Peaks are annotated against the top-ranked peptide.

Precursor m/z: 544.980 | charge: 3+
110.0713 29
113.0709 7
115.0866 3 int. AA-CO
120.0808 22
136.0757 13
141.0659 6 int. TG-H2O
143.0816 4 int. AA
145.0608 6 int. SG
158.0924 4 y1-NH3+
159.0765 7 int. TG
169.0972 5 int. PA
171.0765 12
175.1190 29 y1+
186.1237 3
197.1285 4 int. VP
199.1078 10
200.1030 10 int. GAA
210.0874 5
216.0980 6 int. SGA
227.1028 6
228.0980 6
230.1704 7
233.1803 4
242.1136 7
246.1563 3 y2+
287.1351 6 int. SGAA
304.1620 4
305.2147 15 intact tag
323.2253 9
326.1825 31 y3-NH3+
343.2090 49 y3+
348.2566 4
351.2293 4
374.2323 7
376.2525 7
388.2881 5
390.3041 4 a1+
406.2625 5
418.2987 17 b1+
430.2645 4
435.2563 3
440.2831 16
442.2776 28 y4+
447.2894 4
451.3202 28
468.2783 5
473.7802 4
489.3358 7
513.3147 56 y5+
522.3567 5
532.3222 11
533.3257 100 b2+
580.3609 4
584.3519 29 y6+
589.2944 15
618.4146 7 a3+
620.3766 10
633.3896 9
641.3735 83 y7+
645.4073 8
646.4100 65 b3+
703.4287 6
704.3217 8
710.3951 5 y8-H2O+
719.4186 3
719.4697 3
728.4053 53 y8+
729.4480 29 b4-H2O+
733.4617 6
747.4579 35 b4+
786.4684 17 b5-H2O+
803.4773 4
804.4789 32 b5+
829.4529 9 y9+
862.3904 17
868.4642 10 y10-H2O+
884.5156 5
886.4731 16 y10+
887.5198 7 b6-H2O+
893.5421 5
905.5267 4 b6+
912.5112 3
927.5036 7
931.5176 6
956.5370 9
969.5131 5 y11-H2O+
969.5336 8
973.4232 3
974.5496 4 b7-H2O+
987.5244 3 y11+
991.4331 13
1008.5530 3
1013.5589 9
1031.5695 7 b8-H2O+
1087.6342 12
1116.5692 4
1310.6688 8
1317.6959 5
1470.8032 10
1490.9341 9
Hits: {"(tmtpro)-LDLTGTSGAAVPAR": 0.99}
Modified residues: a TMTpro tag on the N-terminus
Chemical formula: C64[13C]7H122N18[15N]2O23
Monoisotopic mass: 1631.9167 Da
Intensity explained: 63%
Measured neutral mass: 1631.918 Da

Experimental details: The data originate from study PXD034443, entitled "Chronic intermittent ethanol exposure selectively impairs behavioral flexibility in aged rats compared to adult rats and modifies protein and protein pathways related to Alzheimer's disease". The sample derives from Rattus norvegicus. Sample conditions: material: hippocampus; time: aged (70 weeks old at start); tmt mix: ethanol gavage and water gavage rats; fraction: 7. Proteins were subjected to digestion with trypsin. Run on Q Exactive HF.